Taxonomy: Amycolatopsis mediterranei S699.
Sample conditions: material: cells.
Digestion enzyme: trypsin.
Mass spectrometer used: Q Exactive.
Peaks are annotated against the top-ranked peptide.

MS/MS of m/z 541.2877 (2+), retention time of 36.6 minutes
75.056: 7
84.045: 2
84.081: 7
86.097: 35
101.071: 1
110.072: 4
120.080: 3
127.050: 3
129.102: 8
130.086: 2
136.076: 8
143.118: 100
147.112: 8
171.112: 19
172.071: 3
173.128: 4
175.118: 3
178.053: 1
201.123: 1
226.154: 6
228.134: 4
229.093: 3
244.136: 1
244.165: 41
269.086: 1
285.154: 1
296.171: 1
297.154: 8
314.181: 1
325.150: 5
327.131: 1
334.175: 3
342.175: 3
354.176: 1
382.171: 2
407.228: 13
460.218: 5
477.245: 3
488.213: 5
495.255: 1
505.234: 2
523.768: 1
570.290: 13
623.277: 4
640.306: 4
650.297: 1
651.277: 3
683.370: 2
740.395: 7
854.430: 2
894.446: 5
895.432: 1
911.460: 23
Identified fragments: 84.081 (Imm-K-NH3), 86.097 (Imm-L/I), 129.102 (y1-H2O), 130.086 (y1-NH3), 136.076 (Imm-Y), 143.118 (a2), 147.112 (y1), 171.112 (b2), 172.071 (internal GN), 226.154 (y2-H2O), 228.134 (b3), 229.093 (internal GNG), 244.165 (y2), 285.154 (internal IGN), 314.181 (a4), 325.150 (b4-NH3), 327.131 (internal YY), 334.175 (internal GIY), 342.175 (b4), 382.171 (b5-NH3), 407.228 (y3), 495.255 (b6-NH3), 570.290 (y4), 683.370 (y5), 740.395 (y6), 854.430 (y7), 911.460 (y8)
Best match: GIGNGIYYPK (high)
Modified residues: none | Calculated mass: 1080.5604 Da | Matched intensity: 81% | Backbone bonds with an ion: 8 of 9 | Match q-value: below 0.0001 | From protein: Aminotransferase (RAM_01055, A0A9R0NQF5) | Protein's organism: Amycolatopsis mediterranei | Stretches of unproven order: G1-I2